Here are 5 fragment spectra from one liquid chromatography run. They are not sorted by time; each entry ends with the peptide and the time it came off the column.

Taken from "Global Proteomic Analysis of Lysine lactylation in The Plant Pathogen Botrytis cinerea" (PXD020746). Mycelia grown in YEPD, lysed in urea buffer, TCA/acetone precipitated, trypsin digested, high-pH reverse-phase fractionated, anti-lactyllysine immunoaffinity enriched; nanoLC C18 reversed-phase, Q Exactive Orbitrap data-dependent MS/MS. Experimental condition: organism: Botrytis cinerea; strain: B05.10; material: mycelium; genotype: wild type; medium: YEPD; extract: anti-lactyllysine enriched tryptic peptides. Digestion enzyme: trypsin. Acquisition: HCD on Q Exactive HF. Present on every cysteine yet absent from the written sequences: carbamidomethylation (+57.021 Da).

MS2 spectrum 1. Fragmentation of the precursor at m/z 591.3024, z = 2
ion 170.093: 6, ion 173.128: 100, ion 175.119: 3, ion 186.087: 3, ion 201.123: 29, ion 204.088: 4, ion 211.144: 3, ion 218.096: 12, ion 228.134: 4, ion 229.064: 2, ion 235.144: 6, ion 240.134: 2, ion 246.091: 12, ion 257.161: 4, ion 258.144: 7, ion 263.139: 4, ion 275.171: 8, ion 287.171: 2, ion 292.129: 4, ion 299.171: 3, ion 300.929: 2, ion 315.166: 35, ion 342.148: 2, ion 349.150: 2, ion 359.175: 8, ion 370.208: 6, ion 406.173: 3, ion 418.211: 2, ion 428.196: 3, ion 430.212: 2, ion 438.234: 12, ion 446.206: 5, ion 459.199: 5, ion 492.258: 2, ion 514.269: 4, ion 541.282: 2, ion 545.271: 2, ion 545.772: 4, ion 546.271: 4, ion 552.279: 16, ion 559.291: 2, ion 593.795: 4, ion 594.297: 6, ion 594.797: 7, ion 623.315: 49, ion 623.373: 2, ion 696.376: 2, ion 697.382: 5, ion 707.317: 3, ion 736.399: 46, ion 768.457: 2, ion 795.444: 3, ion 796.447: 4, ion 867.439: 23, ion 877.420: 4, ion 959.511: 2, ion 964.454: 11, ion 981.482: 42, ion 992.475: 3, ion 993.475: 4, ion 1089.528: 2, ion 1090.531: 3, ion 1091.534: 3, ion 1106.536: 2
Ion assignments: 173.128 a2 | 186.087 AN internal | 201.123 b2 | 218.096 NM-CO internal | 228.134 LN internal | 246.091 NM internal | 257.161 y2-H2O | 258.144 y2-NH3 | 275.171 y2 | 287.171 a3 | 292.129 YQ internal | 299.171 LAN internal | 315.166 b3 | 349.150 ANY internal | 359.175 LNM internal | 406.173 NYQ internal | 418.211 a4 | 428.196 b4-H2O | 430.212 NMLA internal | 438.234 y3 | 446.206 b4 | 541.282 b5-H2O | 552.279 y4 | 559.291 b5 | 623.315 y5 | 736.399 y6 | 867.439 y7 | 964.454 y8-NH3 | 981.482 y8
ID: SLNMLANYQK [near certain, 99%]
RT (min): 35.4

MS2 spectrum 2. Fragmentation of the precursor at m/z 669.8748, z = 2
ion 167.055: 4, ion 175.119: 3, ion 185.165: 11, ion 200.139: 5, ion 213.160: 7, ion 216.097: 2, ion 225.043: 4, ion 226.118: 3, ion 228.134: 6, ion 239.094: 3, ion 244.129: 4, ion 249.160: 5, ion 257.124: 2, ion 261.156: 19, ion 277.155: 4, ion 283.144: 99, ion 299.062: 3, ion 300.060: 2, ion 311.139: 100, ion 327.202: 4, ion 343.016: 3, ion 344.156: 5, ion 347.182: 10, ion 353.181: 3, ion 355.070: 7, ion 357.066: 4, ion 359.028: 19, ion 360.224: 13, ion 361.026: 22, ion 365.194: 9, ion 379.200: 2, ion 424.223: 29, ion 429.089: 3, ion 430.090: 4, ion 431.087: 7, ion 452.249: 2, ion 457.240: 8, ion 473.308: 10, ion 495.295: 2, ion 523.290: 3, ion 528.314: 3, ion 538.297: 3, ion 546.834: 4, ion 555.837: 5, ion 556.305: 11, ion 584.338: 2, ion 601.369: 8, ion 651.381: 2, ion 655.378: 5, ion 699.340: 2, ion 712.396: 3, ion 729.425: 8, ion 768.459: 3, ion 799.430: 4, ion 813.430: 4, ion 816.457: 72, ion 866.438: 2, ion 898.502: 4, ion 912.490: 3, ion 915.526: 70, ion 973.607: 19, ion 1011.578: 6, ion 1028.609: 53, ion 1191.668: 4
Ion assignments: 185.165 IV-CO internal | 213.160 IV internal | 216.097 SQ internal | 244.129 y2-NH3 | 249.160 YI-CO internal | 257.124 QQ internal | 261.156 y2 | 277.155 YI internal | 283.144 a2 | 311.139 b2 | 327.202 LVN internal | 344.156 SQQ internal | 360.224 y3 | 424.223 b3 | 457.240 SQQL internal | 473.308 y4 | 495.295 a4 | 523.290 b4 | 584.338 y5-NH3 | 601.369 y5 | 712.396 y6-NH3 | 729.425 y6 | 799.430 y7-NH3 | 816.457 y7 | 866.438 b7 | 898.502 y8-NH3 | 915.526 y8 | 1011.578 y9-NH3 | 1028.609 y9 | 1191.668 y10
ID: FYIVSQQLVNK [near certain, 99%]
RT (min): 42.7

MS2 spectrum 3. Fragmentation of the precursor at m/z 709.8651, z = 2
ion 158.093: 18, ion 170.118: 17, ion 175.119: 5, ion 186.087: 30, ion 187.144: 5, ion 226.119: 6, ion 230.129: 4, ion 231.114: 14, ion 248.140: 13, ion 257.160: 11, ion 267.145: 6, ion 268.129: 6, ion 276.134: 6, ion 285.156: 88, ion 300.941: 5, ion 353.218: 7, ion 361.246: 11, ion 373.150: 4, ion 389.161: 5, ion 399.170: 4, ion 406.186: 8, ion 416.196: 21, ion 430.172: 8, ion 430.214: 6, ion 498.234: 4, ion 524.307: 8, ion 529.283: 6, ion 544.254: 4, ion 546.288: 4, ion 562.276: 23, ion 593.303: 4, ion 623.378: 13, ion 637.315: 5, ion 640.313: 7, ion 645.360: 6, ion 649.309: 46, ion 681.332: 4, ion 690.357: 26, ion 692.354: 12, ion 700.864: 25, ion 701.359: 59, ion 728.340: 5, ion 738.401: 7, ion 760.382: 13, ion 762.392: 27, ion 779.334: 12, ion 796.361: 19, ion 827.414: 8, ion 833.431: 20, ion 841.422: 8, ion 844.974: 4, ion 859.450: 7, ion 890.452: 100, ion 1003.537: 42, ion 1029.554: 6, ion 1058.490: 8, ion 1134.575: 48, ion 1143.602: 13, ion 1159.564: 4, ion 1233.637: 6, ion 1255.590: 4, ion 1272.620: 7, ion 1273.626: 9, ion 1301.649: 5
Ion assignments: 158.093 a2 | 175.119 y1 | 186.087 b2 | 231.114 VM internal | 257.160 a3 | 267.145 b3-H2O | 268.129 b3-NH3 | 285.156 b3 | 389.161 y3-NH3 | 399.170 b4-NH3 | 406.186 y3 | 416.196 b4 | 529.283 b5 | 562.276 y5 | 640.313 b7-NH3 | 649.309 y6 | 700.864 prec-H2O^2 | 701.359 prec-NH3^2 | 762.392 y7 | 833.431 y8 | 890.452 y9 | 1003.537 y10 | 1134.575 y11 | 1233.637 y12
ID: NAVMLGAISGVCAR [near certain, 99%]
Another precursor seems to contribute: ERPDM[+15.9949]VLIMTVHPGFGGQK (3+, m/z 710.03): 498.234 b4 | 593.303 y6 | 690.357 y7 | 827.414 y8
RT (min): 43.9

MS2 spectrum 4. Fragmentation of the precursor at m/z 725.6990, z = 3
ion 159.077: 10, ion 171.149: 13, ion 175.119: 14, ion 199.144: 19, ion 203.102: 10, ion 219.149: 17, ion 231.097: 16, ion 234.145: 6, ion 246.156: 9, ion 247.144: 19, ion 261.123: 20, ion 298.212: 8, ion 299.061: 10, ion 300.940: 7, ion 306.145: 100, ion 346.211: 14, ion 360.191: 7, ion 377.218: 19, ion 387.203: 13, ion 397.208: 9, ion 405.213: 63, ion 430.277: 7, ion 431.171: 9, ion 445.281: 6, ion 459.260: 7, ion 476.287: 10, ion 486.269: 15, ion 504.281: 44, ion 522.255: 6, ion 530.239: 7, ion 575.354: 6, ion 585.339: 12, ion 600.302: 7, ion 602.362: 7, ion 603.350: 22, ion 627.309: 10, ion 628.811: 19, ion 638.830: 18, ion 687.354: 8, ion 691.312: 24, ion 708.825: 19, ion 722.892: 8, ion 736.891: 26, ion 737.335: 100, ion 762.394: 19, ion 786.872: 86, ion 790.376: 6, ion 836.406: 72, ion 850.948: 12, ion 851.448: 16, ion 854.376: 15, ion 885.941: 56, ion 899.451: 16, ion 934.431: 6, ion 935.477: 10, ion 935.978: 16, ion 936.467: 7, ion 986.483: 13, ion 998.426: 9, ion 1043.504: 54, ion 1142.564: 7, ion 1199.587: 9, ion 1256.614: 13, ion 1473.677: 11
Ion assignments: 159.077 b2 | 171.149 VV-CO internal | 175.119 y1 | 199.144 VV internal | 219.149 FV-CO internal | 246.156 y2 | 247.144 FV internal | 298.212 VVV internal | 306.145 b3 | 346.211 FVV internal | 377.218 a4 | 387.203 b4-H2O | 405.213 b4 | 430.277 y4 | 445.281 FVVV internal | 476.287 a5 | 486.269 b5-H2O | 504.281 b5 | 522.255 y10^2 | 575.354 a6 | 585.339 b6-H2O | 600.302 y12^2 | 602.362 y6 | 603.350 b6 | 628.811 y13^2 | 708.825 y14^2 | 737.335 y15^2 | 762.394 y7 | 786.872 y16^2 | 836.406 y17^2 | 885.941 y18^2 | 899.451 y8 | 935.477 y19^2 | 935.978 y19^2 isotope | 986.483 y9 | 1043.504 y10 | 1142.564 y11 | 1199.587 y12 | 1256.614 y13 | 1473.677 y15
ID: SAFVVVVGCGGVGSHCTAALAR [near certain, 99%]
RT (min): 40.3

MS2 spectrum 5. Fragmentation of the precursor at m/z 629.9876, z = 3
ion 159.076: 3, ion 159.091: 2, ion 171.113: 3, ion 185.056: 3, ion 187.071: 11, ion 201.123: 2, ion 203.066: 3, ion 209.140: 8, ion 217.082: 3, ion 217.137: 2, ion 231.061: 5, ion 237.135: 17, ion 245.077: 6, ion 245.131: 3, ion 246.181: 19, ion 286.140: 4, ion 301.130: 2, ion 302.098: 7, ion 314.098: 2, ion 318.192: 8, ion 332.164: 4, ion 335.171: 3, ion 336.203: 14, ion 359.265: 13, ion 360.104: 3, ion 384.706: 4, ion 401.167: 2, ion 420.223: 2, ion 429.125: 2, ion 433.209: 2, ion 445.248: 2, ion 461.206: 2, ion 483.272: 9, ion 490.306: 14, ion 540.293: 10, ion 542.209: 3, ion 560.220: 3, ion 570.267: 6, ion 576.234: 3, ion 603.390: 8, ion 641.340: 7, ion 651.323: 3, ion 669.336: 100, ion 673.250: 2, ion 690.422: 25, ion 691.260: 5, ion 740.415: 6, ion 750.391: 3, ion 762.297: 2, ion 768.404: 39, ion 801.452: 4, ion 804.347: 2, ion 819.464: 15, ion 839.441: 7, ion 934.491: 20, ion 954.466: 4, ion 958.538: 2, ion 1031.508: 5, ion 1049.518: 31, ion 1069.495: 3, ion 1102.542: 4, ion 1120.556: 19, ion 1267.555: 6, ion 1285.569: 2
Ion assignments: 159.076 GE-CO internal | 171.113 VA internal | 187.071 GE internal | 201.123 SL internal | 203.066 DD-CO internal | 209.140 a2 | 217.082 ES internal | 217.137 LM-CO internal | 231.061 DD internal | 237.135 b2 | 245.077 DE internal | 245.131 LM internal | 246.181 y2 | 286.140 GEV internal | 302.098 ADD internal | 318.192 b3-H2O | 332.164 SLM internal | 335.171 b6^2 | 336.203 b3 | 359.265 y3 | 360.104 DDE internal | 384.706 b7^2 | 401.167 VADD internal | 420.223 b8^2 | 433.209 VFGE internal | 445.248 SLMI internal | 461.206 ESLM internal | 483.272 b4 | 490.306 y4 | 540.293 b5 | 603.390 y5 | 641.340 a6 | 651.323 b6-H2O | 669.336 b6 | 690.422 y6 | 750.391 b7-H2O | 768.404 b7 | 801.452 y7-H2O | 819.464 y7 | 839.441 b8 | 934.491 y8 | 954.466 b9 | 1031.508 y9-H2O | 1049.518 y9 | 1069.495 b10 | 1102.542 y10-H2O | 1120.556 y10 | 1267.555 b12-H2O | 1285.569 b12
ID: HVVFGEVADDESLMIVK [near certain, 99%]
RT (min): 50.1